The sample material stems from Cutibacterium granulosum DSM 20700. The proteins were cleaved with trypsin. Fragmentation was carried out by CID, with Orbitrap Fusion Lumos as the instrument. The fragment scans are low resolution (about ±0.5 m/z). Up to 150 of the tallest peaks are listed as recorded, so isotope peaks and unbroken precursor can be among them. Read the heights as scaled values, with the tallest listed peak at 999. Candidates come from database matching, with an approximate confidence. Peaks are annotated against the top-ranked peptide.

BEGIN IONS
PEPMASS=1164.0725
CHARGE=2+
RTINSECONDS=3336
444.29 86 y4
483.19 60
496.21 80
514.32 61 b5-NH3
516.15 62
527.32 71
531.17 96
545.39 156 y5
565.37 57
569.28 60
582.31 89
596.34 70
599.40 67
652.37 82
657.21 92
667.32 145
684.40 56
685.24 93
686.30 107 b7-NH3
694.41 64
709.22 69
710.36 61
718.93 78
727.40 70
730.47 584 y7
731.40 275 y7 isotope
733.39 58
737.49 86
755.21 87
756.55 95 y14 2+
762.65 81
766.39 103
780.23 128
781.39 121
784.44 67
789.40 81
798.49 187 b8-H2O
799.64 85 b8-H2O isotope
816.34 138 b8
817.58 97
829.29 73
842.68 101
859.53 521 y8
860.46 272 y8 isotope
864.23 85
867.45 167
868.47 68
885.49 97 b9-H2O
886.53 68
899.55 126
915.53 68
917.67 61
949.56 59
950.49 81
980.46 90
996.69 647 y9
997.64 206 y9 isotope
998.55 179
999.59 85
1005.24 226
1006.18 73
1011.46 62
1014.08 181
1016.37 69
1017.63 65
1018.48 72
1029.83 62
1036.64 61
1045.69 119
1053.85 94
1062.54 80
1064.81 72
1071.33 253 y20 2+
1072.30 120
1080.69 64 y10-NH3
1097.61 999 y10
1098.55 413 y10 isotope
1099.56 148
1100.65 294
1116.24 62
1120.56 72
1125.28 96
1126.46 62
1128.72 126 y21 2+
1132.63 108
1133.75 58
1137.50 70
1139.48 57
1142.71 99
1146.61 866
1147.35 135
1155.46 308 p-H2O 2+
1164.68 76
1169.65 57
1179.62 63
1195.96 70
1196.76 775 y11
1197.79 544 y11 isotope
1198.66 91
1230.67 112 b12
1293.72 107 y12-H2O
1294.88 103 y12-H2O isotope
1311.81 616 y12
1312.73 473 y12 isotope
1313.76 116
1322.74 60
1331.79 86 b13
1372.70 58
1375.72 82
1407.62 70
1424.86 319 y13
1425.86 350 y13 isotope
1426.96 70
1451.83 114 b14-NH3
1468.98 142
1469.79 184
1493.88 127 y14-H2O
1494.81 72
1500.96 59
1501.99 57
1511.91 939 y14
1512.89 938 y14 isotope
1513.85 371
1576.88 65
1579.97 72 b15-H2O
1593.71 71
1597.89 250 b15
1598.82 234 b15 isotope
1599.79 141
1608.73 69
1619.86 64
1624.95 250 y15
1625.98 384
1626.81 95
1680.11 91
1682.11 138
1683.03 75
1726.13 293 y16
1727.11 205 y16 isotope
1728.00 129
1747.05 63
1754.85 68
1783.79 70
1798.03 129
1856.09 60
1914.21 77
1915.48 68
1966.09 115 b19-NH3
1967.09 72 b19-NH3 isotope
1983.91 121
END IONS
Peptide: ADDQTATLSLDVTHEGQTVLGR
Match confidence: 0.90
Alternatives: none
PTMs: none
Theoretical neutral mass: 2326.1401 Da
Mass error: -4.1 ppm
Backbone bonds with an ion: 14 of 21
Measured neutral mass: 2326.130 Da